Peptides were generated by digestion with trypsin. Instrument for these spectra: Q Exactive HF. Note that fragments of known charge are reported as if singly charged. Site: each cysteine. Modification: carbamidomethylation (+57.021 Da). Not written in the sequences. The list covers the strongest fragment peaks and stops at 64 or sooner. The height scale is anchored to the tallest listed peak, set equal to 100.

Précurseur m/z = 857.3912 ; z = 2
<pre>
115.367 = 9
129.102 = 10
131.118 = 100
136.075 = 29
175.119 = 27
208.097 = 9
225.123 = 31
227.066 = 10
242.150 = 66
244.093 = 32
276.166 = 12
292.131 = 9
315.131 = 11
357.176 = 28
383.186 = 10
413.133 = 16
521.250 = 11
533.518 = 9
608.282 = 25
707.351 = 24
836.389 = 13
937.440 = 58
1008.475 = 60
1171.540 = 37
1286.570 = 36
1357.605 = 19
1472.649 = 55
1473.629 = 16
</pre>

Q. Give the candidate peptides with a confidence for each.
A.
* IQDADYATEVSNMTR (confidence 0.99)

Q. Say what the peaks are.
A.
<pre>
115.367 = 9 [unassigned]
129.102 = 10 [unassigned]
131.118 = 100 [unassigned]
136.075 = 29 [Y immonium]
175.119 = 27 [y1]
208.097 = 9 [unassigned]
225.123 = 31 [b2-NH3]
227.066 = 10 [unassigned]
242.150 = 66 [b2]
244.093 = 32 [int QD]
276.166 = 12 [y2]
292.131 = 9 [unassigned]
315.131 = 11 [int QDA]
357.176 = 28 [b3]
383.186 = 10 [unassigned]
413.133 = 16 [unassigned]
521.250 = 11 [y4]
533.518 = 9 [unassigned]
608.282 = 25 [y5]
707.351 = 24 [y6]
836.389 = 13 [y7]
937.440 = 58 [y8]
1008.475 = 60 [y9]
1171.540 = 37 [y10]
1286.570 = 36 [y11]
1357.605 = 19 [y12]
1472.649 = 55 [unassigned]
1473.629 = 16 [unassigned]
</pre>

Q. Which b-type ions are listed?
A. b2 and b3.